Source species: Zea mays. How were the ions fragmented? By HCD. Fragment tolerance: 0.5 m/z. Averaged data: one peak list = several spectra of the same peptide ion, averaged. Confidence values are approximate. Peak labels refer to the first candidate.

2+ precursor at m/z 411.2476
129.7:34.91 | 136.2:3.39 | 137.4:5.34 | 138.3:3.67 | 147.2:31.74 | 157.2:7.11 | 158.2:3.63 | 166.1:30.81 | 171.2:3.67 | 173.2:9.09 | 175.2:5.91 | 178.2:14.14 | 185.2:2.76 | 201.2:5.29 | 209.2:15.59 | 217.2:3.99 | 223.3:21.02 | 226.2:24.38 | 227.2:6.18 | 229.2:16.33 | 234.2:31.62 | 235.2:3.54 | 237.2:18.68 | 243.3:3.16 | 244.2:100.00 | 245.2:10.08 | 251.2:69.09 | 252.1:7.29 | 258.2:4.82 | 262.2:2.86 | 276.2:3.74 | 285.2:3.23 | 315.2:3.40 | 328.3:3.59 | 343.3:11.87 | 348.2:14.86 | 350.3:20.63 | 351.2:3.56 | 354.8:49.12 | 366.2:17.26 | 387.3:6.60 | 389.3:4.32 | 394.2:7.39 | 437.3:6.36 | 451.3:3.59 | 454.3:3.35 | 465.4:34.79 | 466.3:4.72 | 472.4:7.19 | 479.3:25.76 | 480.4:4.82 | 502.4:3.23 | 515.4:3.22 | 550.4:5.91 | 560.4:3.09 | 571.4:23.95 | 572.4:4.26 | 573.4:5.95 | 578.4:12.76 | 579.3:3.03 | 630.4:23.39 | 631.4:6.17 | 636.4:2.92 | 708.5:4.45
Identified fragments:
147.2,y(1)
244.2,y(2)
343.3,y(3)
472.4,y(4)
571.4,y(5)
708.5,y(6)
354.8,y(6)^2
251.2,b(2)
350.3,b(3)
479.3,b(4)
578.4,b(5)
226.2,y(2)-18
454.3,y(4)-18
560.4,b(5)-18
223.3,a(2)
451.3,a(4)
351.2,b(3) iso1
480.4,b(4) iso1
572.4,y(5) iso1
579.3,b(5) iso1
Putative IDs:
1) LHVEVPK - 0.99
Formula: C38H64N10O10
Theoretical neutral mass: 820.4807 Da
Share of listed intensity explained: 51%
Cleavages seen: 6 of 6